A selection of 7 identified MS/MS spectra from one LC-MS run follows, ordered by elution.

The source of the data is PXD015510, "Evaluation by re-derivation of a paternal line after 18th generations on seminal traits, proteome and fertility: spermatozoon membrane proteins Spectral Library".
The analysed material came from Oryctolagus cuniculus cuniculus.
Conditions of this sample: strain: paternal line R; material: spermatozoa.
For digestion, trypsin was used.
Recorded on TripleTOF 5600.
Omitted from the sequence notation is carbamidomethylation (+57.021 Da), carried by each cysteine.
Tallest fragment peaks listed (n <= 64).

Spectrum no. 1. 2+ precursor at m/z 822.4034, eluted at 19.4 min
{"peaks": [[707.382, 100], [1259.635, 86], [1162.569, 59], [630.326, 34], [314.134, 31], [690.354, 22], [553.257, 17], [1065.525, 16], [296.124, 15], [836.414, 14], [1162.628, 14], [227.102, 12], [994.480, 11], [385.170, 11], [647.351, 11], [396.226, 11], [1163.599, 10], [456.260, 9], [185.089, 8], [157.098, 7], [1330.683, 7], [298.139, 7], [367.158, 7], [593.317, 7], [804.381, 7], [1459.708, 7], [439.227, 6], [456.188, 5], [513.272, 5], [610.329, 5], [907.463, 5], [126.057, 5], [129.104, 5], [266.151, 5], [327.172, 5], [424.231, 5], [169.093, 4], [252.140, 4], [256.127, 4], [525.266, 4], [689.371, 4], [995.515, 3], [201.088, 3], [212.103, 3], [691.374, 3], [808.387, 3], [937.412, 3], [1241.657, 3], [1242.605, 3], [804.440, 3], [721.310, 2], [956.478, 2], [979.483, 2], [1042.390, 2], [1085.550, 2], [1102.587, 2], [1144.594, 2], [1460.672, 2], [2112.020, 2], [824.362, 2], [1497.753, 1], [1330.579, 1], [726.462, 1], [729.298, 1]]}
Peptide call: SPEAPPASAEPPGPPSR
Reliability: firm
Calculated mass: 1642.7951 Da
Share of listed intensity explained: 79%
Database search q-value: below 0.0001
Protein: Solute carrier organic anion transporter family member (SLCO4C1, G1TCQ0)
Position in protein: 52-68
Taxon: Oryctolagus cuniculus
Explained peaks:
* 707.382 = y7
* 1259.635 = y13
* 1162.569 = y12
* 630.326 = y13++
* 314.134 = b3
* 690.354 = y7-NH3
* 553.257 = internal PPASAE
* 1065.525 = y11
* 296.124 = b3-H2O
* 836.414 = y8
* 227.102 = internal PE
* 994.480 = y10
* 385.170 = b4
* 456.260 = y4
* 185.089 = b2
* 157.098 = a2
* 1330.683 = y14
* 298.139 = internal PEA
* 367.158 = b4-H2O
* 1459.708 = y15
* 439.227 = y4-NH3
* 513.272 = y5
* 610.329 = y6
* 907.463 = y9
* 266.151 = internal APP
* 256.127 = internal PAS
* 689.371 = y7-H2O
* 201.088 = internal EA
* 808.387 = b9
* 937.412 = b10
* 1242.605 = y13-NH3
* 1144.594 = y12-H2O

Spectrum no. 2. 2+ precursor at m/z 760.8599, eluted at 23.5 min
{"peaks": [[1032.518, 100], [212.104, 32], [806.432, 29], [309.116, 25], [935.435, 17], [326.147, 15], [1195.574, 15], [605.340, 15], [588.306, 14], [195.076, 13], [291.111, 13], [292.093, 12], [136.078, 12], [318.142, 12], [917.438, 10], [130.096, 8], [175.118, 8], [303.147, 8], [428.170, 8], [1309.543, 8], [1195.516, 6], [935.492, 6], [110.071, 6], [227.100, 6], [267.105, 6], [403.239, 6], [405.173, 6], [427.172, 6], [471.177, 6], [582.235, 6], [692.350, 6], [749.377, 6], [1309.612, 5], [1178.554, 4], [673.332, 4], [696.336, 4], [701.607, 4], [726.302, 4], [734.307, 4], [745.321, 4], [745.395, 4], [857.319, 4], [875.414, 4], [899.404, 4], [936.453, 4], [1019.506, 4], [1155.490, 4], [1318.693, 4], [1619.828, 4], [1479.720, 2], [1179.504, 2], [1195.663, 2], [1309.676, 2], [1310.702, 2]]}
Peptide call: NPNYPEGGSPGYIR
Reliability: good
Calculated mass: 1519.7056 Da
Share of listed intensity explained: 57%
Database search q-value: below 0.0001
Explained peaks:
* 1032.518 = y10
* 212.104 = b2
* 806.432 = y8
* 309.116 = b3-NH3
* 326.147 = b3
* 1195.574 = y11
* 605.340 = y5
* 588.306 = y5-NH3
* 195.076 = b2-NH3
* 136.078 = imm(Y)
* 917.438 = y9-H2O
* 175.118 = y1
* 1309.612 = y12
* 1178.554 = y11-NH3

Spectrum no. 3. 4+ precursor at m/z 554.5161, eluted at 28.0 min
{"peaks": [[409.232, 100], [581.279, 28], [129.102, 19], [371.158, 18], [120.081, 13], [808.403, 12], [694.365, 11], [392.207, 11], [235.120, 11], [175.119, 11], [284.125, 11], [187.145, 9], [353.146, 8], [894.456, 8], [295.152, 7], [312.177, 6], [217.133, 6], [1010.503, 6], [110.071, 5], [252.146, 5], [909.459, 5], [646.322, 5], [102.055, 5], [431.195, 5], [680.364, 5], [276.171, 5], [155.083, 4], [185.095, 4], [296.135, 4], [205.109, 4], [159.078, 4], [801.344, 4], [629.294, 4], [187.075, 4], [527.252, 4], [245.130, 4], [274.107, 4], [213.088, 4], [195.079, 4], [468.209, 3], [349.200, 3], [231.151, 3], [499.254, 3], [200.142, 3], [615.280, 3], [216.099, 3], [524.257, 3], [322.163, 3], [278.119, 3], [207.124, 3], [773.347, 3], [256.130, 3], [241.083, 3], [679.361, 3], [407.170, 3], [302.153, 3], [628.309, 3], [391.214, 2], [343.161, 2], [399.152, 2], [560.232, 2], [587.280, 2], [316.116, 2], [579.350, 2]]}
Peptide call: FKPGESPFGEETTNIGDPHR
Reliability: firm
Calculated mass: 2214.0342 Da
Share of listed intensity explained: 71%
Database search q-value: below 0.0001
Protein: A-kinase anchoring protein 3 (AKAP3, G1SGI7)
Position in protein: 70-89
Taxon: Oryctolagus cuniculus
Explained peaks:
* 409.232 = y3
* 581.279 = y5
* 371.158 = internal PGES
* 120.081 = imm(F)
* 808.403 = y7
* 694.365 = y6
* 392.207 = y3-NH3
* 235.120 = internal PH
* 175.119 = y1
* 284.125 = internal PGE
* 295.152 = y2-NH3
* 312.177 = y2
* 217.133 = internal PF-CO
* 1010.503 = y9
* 110.071 = imm(H)
* 909.459 = y8
* 646.322 = b6
* 102.055 = imm(E)
* 431.195 = internal PFGE
* 276.171 = b2
* 155.083 = internal PG
* 629.294 = b6-NH3
* 245.130 = internal PF
* 213.088 = internal DP
* 468.209 = internal PGESP
* 615.280 = internal PGESPF
* 216.099 = internal TN
* 524.257 = y4
* 207.124 = internal PH-CO
* 407.170 = internal GDPH
* 302.153 = internal PFG
* 628.309 = b6-H2O
* 560.232 = internal PFGEE
* 316.116 = internal GEE

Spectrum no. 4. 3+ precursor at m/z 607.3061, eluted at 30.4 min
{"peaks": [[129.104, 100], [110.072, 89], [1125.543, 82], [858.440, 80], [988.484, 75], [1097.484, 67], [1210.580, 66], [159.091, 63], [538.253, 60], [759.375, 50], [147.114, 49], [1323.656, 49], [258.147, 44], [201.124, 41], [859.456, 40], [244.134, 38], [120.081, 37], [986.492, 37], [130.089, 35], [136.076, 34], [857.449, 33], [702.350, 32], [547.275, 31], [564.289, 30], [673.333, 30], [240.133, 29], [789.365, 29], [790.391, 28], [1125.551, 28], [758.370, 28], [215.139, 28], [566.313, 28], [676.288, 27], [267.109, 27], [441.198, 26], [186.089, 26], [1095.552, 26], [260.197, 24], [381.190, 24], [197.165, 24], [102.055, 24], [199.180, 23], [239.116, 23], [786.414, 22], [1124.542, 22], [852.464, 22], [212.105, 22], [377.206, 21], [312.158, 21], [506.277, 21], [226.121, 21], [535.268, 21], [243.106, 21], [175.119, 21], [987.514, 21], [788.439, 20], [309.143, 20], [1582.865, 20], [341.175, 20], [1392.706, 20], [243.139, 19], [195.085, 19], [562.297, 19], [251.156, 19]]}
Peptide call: SGVWGPLHEVGHNFQR
Reliability: good
Calculated mass: 1818.8914 Da
Share of listed intensity explained: 23%
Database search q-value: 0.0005
Protein: Peptidase M60 domain-containing protein (A0A5F9CVN8)
Position in protein: 56-71
Taxon: Oryctolagus cuniculus
Explained peaks:
* 110.072 = imm(H)
* 858.440 = y15-NH3++
* 159.091 = imm(W)
* 759.375 = b14++
* 120.081 = imm(F)
* 986.492 = y8
* 857.449 = y7
* 564.289 = y4
* 758.370 = y6
* 102.055 = imm(E)
* 226.121 = b3-H2O
* 175.119 = y1

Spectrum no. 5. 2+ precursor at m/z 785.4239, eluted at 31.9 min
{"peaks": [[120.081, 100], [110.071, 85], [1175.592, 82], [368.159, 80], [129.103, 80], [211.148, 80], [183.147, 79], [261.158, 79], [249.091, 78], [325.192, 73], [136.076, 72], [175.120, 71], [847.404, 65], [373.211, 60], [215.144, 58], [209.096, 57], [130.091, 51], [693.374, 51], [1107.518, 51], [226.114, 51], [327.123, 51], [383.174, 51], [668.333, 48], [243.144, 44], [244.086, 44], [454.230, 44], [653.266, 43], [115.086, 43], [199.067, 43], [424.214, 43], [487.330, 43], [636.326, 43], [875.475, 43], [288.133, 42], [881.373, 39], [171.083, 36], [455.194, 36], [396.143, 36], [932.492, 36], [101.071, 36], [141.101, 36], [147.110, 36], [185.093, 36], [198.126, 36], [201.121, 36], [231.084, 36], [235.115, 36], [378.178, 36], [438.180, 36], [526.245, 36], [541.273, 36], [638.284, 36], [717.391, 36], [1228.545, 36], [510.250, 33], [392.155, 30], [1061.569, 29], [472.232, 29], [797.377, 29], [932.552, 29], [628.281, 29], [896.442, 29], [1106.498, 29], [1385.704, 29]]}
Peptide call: LAPLNEGGTTELLNK
Reliability: good
Calculated mass: 1568.8410 Da
Share of listed intensity explained: 19%
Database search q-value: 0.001
Protein: Leucine zipper transcription factor-like protein 1 (LZTFL1, G1SYN3)
Position in protein: 138-152
Taxon: Oryctolagus cuniculus
Explained peaks:
* 1175.592 = y11
* 129.103 = y1-H2O
* 261.158 = y2
* 693.374 = y13++
* 243.144 = y2-H2O
* 487.330 = y4
* 636.326 = y12-NH3++
* 875.475 = y8
* 932.492 = y9
* 147.110 = y1
* 1385.704 = y13

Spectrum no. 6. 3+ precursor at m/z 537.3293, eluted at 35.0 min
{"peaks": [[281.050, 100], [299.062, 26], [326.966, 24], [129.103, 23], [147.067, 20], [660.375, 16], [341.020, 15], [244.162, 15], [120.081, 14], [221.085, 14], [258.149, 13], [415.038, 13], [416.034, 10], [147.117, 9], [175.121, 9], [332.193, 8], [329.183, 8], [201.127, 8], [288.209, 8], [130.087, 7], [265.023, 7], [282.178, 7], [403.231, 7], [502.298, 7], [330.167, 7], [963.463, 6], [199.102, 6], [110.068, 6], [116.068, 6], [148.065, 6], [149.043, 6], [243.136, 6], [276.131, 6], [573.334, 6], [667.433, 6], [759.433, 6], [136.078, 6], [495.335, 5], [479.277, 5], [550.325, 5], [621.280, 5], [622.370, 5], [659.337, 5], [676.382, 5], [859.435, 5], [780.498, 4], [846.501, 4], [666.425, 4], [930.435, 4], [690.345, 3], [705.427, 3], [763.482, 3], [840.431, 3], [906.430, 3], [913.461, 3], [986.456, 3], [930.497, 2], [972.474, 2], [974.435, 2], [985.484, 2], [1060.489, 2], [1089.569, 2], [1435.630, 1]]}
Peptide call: VTKPALLGAVSAVAANK
Reliability: good
Calculated mass: 1608.9563 Da
Share of listed intensity explained: 19%
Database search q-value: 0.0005
Protein: aldehyde oxidase (AOX4, A0A5F9DK69)
Position in protein: 808-824
Taxon: Oryctolagus cuniculus
Explained peaks:
* 129.103 = y1-H2O
* 660.375 = y7
* 332.193 = y3
* 201.127 = b2
* 130.087 = y1-NH3
* 403.231 = y4
* 502.298 = y5
* 243.136 = y5-NH3++
* 573.334 = y6
* 759.433 = y8
* 780.498 = b8
* 705.427 = y15++
* 763.482 = b8-NH3

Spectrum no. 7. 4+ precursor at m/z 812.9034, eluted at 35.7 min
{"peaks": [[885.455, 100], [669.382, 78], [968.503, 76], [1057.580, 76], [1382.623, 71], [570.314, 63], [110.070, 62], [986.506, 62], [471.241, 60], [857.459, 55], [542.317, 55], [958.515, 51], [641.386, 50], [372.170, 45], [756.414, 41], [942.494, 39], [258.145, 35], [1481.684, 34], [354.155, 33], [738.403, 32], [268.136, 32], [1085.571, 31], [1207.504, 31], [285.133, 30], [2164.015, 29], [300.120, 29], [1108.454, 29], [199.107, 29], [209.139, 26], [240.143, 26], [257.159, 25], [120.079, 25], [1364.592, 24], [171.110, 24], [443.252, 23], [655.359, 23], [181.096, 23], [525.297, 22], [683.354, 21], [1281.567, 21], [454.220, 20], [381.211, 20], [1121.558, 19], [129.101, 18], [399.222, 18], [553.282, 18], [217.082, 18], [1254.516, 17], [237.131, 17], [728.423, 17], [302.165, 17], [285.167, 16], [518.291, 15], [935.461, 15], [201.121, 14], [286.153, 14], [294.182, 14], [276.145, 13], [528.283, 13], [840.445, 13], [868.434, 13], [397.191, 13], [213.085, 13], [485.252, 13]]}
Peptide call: RQWVVSETVPTISFHVTCGENFRQDQK
Reliability: good
Calculated mass: 3247.5833 Da
Share of listed intensity explained: 75%
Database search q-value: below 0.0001
Protein: TRPM8 channel-associated factor 3 (LOC100358868, G1SF28)
Position in protein: 192-218
Taxon: Oryctolagus cuniculus
Explained peaks:
* 885.455 = b7
* 669.382 = b5
* 968.503 = b8-H2O
* 1057.580 = a9
* 1382.623 = y11
* 570.314 = b4
* 110.070 = imm(H)
* 986.506 = b8
* 471.241 = b3
* 857.459 = a7
* 542.317 = a4
* 958.515 = a8
* 641.386 = a5
* 756.414 = b6
* 258.145 = y2-NH3
* 1481.684 = y12
* 738.403 = b6-H2O
* 268.136 = b2-NH3
* 1085.571 = b9
* 285.133 = internal FH
* 2164.015 = y18
* 199.107 = internal PT
* 257.159 = y2-H2O
* 120.079 = imm(F)
* 1364.592 = y11-H2O
* 443.252 = a3
* 181.096 = internal PT-H2O
* 683.354 = internal PTISFH
* 1281.567 = y10
* 454.220 = b3-NH3
* 129.101 = y1-H2O
* 399.222 = internal TVPT
* 553.282 = b4-NH3
* 217.082 = internal SE
* 728.423 = a6
* 285.167 = b2
* 935.461 = y7
* 201.121 = internal TV
* 286.153 = internal WV
* 868.434 = b7-NH3
* 485.252 = internal ISFH